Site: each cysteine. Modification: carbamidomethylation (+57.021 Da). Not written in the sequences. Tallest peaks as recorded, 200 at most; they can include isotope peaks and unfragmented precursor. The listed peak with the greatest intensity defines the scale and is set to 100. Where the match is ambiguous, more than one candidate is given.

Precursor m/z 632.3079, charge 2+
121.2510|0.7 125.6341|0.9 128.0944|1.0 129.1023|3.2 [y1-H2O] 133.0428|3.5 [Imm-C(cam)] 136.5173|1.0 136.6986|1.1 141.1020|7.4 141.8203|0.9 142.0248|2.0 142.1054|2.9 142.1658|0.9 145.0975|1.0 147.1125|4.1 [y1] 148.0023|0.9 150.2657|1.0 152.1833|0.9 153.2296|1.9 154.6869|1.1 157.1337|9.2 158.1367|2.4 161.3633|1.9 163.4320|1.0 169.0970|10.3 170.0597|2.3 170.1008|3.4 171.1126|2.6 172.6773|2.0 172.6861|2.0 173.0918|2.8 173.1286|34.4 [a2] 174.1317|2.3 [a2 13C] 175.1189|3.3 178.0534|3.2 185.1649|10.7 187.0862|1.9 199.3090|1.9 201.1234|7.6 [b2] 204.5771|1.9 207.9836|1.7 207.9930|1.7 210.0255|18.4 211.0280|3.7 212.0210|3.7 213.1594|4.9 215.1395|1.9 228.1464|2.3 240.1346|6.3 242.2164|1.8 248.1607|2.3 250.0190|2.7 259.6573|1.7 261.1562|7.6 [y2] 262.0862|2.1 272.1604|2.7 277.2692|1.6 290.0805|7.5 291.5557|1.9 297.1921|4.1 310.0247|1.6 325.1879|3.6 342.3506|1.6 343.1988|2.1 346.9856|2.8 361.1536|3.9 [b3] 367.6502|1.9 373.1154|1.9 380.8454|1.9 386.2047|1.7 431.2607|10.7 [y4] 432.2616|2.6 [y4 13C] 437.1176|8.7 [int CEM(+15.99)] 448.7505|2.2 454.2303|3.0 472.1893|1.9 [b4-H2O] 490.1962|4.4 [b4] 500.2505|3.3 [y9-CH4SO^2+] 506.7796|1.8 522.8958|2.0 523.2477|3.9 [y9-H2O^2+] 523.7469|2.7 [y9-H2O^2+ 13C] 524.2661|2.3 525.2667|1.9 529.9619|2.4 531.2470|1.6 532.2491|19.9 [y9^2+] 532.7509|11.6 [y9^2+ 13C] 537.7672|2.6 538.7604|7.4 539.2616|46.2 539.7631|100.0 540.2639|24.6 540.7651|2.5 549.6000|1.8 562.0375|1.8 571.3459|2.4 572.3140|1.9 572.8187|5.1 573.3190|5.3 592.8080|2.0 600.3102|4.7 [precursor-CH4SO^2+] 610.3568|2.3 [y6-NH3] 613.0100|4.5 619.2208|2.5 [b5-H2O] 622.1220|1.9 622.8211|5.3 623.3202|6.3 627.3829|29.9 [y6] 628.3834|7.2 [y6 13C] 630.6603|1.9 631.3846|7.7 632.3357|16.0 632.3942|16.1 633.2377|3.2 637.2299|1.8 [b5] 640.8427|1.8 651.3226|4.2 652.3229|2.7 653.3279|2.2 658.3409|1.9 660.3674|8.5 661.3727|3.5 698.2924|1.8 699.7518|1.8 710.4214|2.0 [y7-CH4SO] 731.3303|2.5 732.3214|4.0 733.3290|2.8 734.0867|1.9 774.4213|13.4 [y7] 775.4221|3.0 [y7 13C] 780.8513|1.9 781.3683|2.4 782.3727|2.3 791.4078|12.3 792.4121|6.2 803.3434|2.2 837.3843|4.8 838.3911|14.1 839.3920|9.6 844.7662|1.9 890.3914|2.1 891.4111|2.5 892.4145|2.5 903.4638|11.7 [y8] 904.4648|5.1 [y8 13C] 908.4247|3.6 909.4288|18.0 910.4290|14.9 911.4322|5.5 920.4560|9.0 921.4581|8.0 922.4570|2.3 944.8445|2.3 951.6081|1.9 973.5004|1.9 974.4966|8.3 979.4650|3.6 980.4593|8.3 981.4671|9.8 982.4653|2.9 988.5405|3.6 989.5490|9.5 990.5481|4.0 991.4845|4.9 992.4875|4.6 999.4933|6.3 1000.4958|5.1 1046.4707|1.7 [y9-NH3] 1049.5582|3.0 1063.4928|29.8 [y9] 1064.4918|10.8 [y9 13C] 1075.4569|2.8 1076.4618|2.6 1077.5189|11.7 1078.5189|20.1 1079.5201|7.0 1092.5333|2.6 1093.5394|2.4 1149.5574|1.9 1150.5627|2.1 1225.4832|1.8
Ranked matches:
  SICEM(+15.99)PVGLNK: 99%
Modifications: oxidation on M5 | Elemental formula: C52H90N14O18S2 | Monoisotopic mass: 1262.5999 Da | Mass error: +1.1 ppm | Explained intensity: 26% | Protein match: DUF128 domain-containing protein (cbdbA918, A0A916KML3) | Residues: 291-301
Probable co-eluting peptide: AIPAAGEQFNSR (2+, m/z 630.82): 175.1189 y1, 651.3226 y5, 837.3843 y7, 908.4247 y8, 979.4650 y9, 999.4933 b10

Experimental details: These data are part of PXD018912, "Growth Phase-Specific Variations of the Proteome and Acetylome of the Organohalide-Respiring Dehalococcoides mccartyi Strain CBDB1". organism=Dehalococcoides mccartyi CBDB1. The protease here was trypsin.